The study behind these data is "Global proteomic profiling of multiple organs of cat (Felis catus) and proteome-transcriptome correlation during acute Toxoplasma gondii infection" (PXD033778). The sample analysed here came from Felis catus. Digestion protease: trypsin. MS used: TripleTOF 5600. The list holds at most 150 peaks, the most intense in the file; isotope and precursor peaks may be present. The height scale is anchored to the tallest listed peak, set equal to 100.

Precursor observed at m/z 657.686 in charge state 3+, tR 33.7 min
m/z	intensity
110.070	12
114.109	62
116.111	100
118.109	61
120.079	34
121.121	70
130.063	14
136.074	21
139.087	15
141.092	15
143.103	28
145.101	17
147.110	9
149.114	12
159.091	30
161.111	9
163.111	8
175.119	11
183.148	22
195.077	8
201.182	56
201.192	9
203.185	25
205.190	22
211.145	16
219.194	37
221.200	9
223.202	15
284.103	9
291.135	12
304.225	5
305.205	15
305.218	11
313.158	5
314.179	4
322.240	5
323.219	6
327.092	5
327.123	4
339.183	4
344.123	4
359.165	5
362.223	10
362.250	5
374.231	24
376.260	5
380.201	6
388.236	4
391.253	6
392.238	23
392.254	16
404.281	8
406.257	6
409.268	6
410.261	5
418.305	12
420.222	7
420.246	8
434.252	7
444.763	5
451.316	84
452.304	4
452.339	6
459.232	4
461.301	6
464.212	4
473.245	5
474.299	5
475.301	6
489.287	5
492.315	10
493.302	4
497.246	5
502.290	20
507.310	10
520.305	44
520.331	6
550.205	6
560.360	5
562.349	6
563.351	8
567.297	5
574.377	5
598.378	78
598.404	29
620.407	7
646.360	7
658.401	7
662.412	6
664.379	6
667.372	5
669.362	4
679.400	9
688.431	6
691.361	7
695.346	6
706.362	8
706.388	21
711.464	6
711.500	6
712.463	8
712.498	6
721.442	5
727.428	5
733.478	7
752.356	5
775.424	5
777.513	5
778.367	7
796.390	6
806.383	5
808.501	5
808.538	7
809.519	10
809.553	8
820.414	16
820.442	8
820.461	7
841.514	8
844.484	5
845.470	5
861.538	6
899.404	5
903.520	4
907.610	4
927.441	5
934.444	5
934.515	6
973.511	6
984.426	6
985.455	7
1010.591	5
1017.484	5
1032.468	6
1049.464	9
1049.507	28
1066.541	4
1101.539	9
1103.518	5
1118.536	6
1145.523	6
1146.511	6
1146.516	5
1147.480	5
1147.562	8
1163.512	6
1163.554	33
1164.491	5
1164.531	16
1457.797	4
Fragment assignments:
y(1)	451.316
y(2)	598.378
y(3)	711.464
y(4)	808.538
b(1)	392.238
b(2)	520.305
b(3)	706.388
b(4)	820.414
b(6)	1049.507
b(7)	1163.554
b(2)-18	502.290
b(6)-17	1032.468
b(7)-18	1145.523
b(7)-17	1146.511
a(2)	492.315
W immonium	159.091
reporter	114.109
reporter	116.111
reporter	118.109
reporter	121.121
b(7)-18 isotope	1146.516
First choice: (+304.21)-SQWNNDNPLFK(+304.21) [confident]
Mods: an iTRAQ 8-plex tag on the N-terminus and an iTRAQ 8-plex tag on K11 | Elemental formula: C75[13C]14H135N23[15N]2O25 | Calculated mass: 1970.0471 Da | Share of listed intensity explained: 39% | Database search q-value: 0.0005 | From protein: Integrin beta (ITGB2, A0ABI7ZVN3) | Taxon: Felis catus | Observed mass: 1970.036 Da